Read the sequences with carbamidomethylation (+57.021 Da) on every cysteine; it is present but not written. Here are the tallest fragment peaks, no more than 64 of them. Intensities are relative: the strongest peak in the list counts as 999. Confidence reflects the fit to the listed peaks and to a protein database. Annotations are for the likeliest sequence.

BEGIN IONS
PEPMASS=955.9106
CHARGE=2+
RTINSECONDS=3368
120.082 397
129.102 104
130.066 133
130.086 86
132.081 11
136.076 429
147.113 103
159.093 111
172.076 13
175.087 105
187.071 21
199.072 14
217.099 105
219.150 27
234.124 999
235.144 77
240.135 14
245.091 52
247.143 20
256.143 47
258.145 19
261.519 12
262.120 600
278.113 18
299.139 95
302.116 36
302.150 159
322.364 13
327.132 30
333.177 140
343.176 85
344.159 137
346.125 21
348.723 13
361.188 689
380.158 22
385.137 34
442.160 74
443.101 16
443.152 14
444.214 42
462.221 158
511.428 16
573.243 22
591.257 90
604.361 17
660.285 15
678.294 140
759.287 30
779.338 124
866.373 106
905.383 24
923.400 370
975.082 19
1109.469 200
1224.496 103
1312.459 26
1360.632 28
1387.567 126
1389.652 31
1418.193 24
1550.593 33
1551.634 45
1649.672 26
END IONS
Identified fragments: [(147.11, "y1"), (333.18, "y3"), (462.22, "y4"), (591.26, "y5"), (678.29, "y6"), (779.34, "y7"), (866.37, "y8"), (923.40, "y9"), (1109.47, "y10"), (1224.50, "y11"), (1387.57, "y12"), (1649.67, "y14"), (262.12, "b2"), (361.19, "b3"), (129.10, "y1-H2O"), (130.09, "y1-NH3"), (258.15, "y2-H2O"), (444.21, "y4-H2O"), (573.24, "y5-H2O"), (660.29, "y6-H2O"), (905.38, "y9-H2O"), (245.09, "b2-NH3"), (343.18, "b3-H2O"), (344.16, "b3-NH3"), (234.12, "a2"), (187.07, "int EG"), (219.15, "int FV-CO"), (247.14, "int FV"), (299.14, "int YY-CO"), (302.12, "int DW"), (327.13, "int YY"), (346.13, "int SEE"), (442.16, "int YYD"), (120.08, "imm. F"), (136.08, "imm. Y"), (159.09, "imm. W")]
Shortlist:
  NFVYYDWGSTSEEGEK	99%
Formula: C86H115N19O31; Monoisotopic mass: 1909.8006 Da; Precursor error: +3.1 ppm; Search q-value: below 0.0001; Source protein: Lipoprotein (TPHV1_20209, A0A0B7GVU3); Location: 228-243

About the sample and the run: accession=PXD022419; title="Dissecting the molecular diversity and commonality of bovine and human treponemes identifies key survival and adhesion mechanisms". Cleavage enzyme: trypsin. The mass spectrometer was Q Exactive.